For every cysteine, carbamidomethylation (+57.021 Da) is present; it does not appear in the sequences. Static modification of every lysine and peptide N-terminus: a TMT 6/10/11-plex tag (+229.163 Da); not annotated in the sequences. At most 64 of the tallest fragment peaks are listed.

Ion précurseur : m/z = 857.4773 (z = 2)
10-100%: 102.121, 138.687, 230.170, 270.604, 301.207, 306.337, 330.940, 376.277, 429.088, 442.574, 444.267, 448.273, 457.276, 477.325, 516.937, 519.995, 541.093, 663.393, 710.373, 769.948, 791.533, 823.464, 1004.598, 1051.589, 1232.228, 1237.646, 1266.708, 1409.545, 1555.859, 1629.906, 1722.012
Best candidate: AFFDLIDADTK
How sure: very strong, 99%
Formula: C74[13C]8H126N14[15N]2O23; Precursor error: +0.6 ppm; Bond coverage: 7 of 10; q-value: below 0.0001; From protein: GPI inositol-deacylase (Pgap1, Q765A7); Precursor neutral mass: 1712.940 Da
Fragment matches: 376.28 is y1, 477.33 is y2, 663.39 is y4, 1004.60 is y7, 301.21 is b1, 448.27 is b2, 710.37 is b4, 823.46 is b5, 1237.65 is b9, 230.17 is cleaved tag

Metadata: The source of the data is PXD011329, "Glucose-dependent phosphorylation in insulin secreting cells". Source species: Rattus norvegicus. The proteins were cleaved with trypsin. Acquisition instrument: LTQ Orbitrap Elite.